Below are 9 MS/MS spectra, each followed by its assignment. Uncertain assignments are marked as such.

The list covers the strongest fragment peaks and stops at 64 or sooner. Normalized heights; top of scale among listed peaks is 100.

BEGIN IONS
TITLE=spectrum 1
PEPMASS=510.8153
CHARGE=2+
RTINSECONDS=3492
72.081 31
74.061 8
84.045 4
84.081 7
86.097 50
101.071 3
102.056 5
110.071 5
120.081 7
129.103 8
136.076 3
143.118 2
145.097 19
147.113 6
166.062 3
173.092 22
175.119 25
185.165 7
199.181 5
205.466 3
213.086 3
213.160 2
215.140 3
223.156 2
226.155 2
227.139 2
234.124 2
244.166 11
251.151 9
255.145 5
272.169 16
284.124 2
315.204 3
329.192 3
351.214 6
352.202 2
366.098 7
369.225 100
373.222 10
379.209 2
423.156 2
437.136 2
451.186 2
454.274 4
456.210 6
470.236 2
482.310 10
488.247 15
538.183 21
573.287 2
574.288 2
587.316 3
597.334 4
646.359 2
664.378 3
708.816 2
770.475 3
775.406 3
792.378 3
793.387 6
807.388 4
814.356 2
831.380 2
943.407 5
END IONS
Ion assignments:
| m/z | ion |
|---|---|
| 147.113 | y1 |
| 244.166 | y2 |
| 770.475 | y7 |
| 454.274 | y8^2 |
| 251.151 | b2 |
| 379.209 | b3 |
| 664.378 | b6 |
| 129.103 | y1-H2O |
| 226.155 | y2-H2O |
| 227.139 | y2-NH3 |
| 223.156 | a2 |
| 351.214 | a3 |
| 74.061 | Imm-T |
| 84.045 | Imm-Q-NH3 |
| 84.081 | Imm-K-NH3 |
| 86.097 | Imm-L/I |
| 101.071 | Imm-Q |
| 110.071 | Imm-H |
Match: LHQATILPK
Conf.: 0.80

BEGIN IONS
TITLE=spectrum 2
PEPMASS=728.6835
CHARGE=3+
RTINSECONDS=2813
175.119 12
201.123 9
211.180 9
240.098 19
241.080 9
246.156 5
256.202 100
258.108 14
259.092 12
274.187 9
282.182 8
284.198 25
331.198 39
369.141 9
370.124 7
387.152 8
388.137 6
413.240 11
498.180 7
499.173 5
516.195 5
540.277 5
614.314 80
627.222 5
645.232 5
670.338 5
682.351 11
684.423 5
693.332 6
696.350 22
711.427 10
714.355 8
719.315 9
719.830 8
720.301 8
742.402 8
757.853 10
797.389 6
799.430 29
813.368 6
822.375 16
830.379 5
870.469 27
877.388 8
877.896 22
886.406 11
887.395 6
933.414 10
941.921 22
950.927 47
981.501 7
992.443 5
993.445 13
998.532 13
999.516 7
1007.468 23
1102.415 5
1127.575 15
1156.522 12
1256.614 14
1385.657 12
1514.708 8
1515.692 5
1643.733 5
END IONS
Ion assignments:
| m/z | ion |
|---|---|
| 331.198 | y3 |
| 614.314 | y6 |
| 742.402 | y7 |
| 799.430 | y8 |
| 870.469 | y9 |
| 998.532 | y10 |
| 1127.575 | y11 |
| 1256.614 | y12 |
| 1385.657 | y13 |
| 693.332 | y13^2 |
| 1514.708 | y14 |
| 757.853 | y14^2 |
| 1643.733 | y15 |
| 822.375 | y15^2 |
| 886.406 | y16^2 |
| 950.927 | y17^2 |
| 1007.468 | y18^2 |
| 284.198 | b2 |
| 413.240 | b3 |
| 670.338 | b5 |
| 981.501 | y10-NH3 |
| 813.368 | y15-H2O^2 |
| 877.896 | y16-NH3^2 |
| 941.921 | y17-H2O^2 |
| 256.202 | a2 |
| 240.098 | internal-EQ-H2O |
| 241.080 | internal-EE-H2O |
| 258.108 | internal-EQ |
| 259.092 | internal-EE |
| 369.141 | internal-EQE-H2O |
| 370.124 | internal-EEE-H2O |
| 387.152 | internal-EQE |
| 388.137 | internal-EEE |
| 516.195 | internal-EQEE |
Match: [+57.0215]-ILEQEEEEEQAGKPGEPSK
Conf.: 0.75

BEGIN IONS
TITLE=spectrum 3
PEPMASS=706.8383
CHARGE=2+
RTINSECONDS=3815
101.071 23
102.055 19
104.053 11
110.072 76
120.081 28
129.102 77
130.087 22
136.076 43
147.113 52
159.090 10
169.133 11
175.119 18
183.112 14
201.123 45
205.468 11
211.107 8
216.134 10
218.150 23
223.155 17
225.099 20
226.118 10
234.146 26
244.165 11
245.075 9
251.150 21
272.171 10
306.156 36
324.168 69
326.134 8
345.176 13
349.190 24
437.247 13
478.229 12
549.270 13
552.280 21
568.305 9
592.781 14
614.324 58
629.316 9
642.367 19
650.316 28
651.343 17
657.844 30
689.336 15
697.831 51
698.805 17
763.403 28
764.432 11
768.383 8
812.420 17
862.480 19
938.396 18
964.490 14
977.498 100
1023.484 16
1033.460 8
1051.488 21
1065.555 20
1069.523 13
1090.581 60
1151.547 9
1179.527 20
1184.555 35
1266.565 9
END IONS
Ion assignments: none made
Match: not identified

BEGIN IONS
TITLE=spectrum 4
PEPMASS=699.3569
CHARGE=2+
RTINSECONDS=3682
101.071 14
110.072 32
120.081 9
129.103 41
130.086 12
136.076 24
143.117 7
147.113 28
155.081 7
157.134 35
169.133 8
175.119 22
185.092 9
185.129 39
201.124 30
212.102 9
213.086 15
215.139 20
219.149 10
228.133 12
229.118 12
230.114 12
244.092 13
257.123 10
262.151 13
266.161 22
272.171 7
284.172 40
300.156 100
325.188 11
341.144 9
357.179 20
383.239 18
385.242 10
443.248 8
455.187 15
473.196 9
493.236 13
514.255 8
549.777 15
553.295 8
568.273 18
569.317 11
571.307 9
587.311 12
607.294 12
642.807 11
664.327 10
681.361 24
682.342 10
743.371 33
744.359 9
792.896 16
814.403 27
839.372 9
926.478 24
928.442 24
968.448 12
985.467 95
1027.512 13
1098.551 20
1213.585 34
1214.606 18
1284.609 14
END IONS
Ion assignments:
| m/z | ion |
|---|---|
| 147.113 | y1 |
| 284.172 | y2 |
| 383.239 | y3 |
| 569.317 | y4 |
| 743.371 | y5 |
| 814.403 | y6 |
| 928.442 | y7 |
| 985.467 | y8 |
| 493.236 | y8^2 |
| 1098.551 | y9 |
| 549.777 | y9^2 |
| 1213.585 | y10 |
| 607.294 | y10^2 |
| 1284.609 | y11 |
| 642.807 | y11^2 |
| 185.129 | b2 |
| 300.156 | b3 |
| 129.103 | y1-H2O |
| 130.086 | y1-NH3 |
| 266.161 | y2-H2O |
| 968.448 | y8-NH3 |
| 157.134 | a2 |
| 201.124 | internal-DL-CO |
| 229.118 | internal-DL |
| 357.179 | internal-ADLG |
| 110.072 | Imm-H |
Match: IADLGNAC[+71.0371]WVHK
Conf.: 0.90

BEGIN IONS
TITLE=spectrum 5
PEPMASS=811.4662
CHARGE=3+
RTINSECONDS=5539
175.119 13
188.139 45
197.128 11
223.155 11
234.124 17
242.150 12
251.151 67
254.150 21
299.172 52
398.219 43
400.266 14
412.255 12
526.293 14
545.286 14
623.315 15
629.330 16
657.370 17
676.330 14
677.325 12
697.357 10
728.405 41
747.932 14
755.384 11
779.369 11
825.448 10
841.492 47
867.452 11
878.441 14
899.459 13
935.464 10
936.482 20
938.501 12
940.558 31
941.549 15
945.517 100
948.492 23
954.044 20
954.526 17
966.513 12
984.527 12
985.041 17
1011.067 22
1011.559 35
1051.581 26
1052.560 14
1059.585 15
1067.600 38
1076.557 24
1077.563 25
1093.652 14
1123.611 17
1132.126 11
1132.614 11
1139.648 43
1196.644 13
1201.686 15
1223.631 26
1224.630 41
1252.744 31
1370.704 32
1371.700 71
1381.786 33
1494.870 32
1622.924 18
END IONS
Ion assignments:
| m/z | ion |
|---|---|
| 400.266 | y3 |
| 657.370 | y5 |
| 728.405 | y6 |
| 841.492 | y7 |
| 940.558 | y8 |
| 1139.648 | y10 |
| 1252.744 | y11 |
| 1381.786 | y12 |
| 1494.870 | y13 |
| 747.932 | y13^2 |
| 1622.924 | y14 |
| 954.044 | y17^2 |
| 1011.067 | y18^2 |
| 1067.600 | y19^2 |
| 299.172 | b2 |
| 412.255 | b3 |
| 526.293 | b4 |
| 697.357 | b6 |
| 938.501 | b8 |
| 1051.581 | b9 |
| 945.517 | y17-NH3^2 |
| 242.150 | internal-QL |
Match: [+57.0215]-LQLNGNLQLELAQVLAQERPK
Conf.: 0.65

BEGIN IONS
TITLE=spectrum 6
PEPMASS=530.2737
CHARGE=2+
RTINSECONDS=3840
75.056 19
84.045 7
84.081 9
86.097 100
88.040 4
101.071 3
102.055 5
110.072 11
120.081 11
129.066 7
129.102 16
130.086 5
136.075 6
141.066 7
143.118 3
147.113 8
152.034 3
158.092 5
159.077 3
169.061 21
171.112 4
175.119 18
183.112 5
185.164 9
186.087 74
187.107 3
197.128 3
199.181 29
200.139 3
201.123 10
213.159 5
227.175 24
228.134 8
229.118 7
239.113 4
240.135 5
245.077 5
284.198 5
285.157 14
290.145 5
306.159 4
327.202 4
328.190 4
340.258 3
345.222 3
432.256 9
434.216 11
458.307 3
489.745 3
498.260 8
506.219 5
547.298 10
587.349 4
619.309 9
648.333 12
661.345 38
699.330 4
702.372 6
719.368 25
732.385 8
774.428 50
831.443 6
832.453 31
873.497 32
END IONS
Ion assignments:
| m/z | ion |
|---|---|
| 175.119 | y1 |
| 345.222 | y3 |
| 458.307 | y4 |
| 587.349 | y5 |
| 702.372 | y6 |
| 245.077 | b2 |
| 158.092 | y1-NH3 |
| 102.055 | a1 |
| 84.045 | Imm-E-H2O |
| 86.097 | Imm-L/I |
| 88.040 | Imm-D |
Match: EDLDEIVAR
Conf.: 0.85

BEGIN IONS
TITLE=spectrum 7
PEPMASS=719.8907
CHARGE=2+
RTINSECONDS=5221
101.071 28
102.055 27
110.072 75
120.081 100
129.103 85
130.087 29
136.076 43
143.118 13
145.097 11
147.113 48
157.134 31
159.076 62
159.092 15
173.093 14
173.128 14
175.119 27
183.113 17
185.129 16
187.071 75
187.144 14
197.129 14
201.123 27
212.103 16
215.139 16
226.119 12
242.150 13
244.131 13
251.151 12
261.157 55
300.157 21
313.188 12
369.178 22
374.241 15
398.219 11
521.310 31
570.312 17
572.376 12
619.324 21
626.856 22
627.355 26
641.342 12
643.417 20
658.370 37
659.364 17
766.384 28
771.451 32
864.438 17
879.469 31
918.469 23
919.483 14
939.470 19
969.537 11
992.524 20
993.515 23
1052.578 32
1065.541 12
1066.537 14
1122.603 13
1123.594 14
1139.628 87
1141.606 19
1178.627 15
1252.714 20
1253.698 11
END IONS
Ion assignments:
| m/z | ion |
|---|---|
| 147.113 | y1 |
| 261.157 | y2 |
| 374.241 | y3 |
| 521.310 | y4 |
| 658.370 | y5 |
| 771.451 | y6 |
| 1052.578 | y9 |
| 1139.628 | y10 |
| 570.312 | y10^2 |
| 1252.714 | y11 |
| 626.856 | y11^2 |
| 187.071 | b2 |
| 300.157 | b3 |
| 918.469 | b9 |
| 1065.541 | b10 |
| 1178.627 | b11 |
| 129.103 | y1-H2O |
| 130.087 | y1-NH3 |
| 244.131 | y2-NH3 |
| 641.342 | y5-NH3 |
| 1122.603 | y10-NH3 |
| 369.178 | b4-H2O |
| 159.076 | a2 |
| 157.134 | internal-AL-CO |
| 173.128 | internal-LS-CO |
| 183.113 | internal-LS-H2O |
| 185.129 | internal-AL |
| 201.123 | internal-LS |
| 251.151 | internal-LH |
| 398.219 | internal-LHF |
| 110.072 | Imm-H |
| 120.081 | Imm-F |
| 627.355 | y11^2 13C |
| 1066.537 | b10 13C |
Match: DALSD[-18.0106]LALHFLNK
Conf.: 0.85

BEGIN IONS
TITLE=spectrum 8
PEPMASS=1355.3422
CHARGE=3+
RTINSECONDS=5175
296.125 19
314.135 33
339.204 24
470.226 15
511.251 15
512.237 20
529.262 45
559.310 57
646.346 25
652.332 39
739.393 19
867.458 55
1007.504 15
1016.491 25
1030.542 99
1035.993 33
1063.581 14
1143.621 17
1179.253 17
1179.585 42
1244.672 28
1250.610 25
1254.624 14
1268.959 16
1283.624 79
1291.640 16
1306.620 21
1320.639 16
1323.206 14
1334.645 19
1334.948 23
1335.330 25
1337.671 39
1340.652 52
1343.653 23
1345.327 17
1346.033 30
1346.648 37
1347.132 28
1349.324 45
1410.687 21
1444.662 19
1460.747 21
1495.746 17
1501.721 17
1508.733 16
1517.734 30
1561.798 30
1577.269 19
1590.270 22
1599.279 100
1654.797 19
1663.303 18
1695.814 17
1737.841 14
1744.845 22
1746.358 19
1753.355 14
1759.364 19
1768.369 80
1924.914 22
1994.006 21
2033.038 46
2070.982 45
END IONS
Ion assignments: none made
Match: unassigned

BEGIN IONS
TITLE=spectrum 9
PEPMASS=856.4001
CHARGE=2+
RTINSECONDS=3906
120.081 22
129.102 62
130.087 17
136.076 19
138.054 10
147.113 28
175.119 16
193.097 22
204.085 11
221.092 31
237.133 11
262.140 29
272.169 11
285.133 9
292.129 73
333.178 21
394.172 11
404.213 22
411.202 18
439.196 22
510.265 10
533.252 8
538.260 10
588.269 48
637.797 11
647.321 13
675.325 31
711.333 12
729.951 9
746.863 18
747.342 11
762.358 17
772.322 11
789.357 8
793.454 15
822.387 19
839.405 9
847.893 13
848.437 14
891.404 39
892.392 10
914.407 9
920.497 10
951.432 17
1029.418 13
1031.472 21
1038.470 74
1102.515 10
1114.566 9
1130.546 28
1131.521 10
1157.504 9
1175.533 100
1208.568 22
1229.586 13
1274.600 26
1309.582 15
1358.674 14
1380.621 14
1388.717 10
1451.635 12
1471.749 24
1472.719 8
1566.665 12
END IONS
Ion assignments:
| m/z | ion |
|---|---|
| 175.119 | y1 |
| 647.321 | y6 |
| 221.092 | b2 |
| 292.129 | b3 |
| 439.196 | b4 |
| 538.260 | b5 |
| 675.325 | b6 |
| 822.387 | b7 |
| 533.252 | b9^2 |
| 1157.504 | y10-NH3 |
| 1175.533 | b10-H2O |
| 588.269 | b10-H2O^2 |
| 193.097 | a2 |
| 411.202 | a4 |
| 847.893 | p-NH3^2 |
| 120.081 | Imm-F |
| 136.076 | Imm-Y |
Match: GYAFVHFQN[+0.9840]QSAADR
Conf.: 0.70
Next best: GYAFVHFQ[+0.9840]NQSAADR - 0.25; GYAFVHFQNQSAADR with an M+1 precursor - 0.05

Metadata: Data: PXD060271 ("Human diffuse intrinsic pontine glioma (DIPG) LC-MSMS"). Taxonomy: Homo sapiens. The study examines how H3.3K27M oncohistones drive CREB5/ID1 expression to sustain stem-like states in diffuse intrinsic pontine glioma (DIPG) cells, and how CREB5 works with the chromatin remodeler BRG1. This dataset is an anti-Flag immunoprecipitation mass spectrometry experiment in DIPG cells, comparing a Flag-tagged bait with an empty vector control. Recorded for this sample: material: cells; extract: anti-Flag immunoprecipitation. Proteins were proteolysed with trypsin. Acquired on Q Exactive HF with HCD.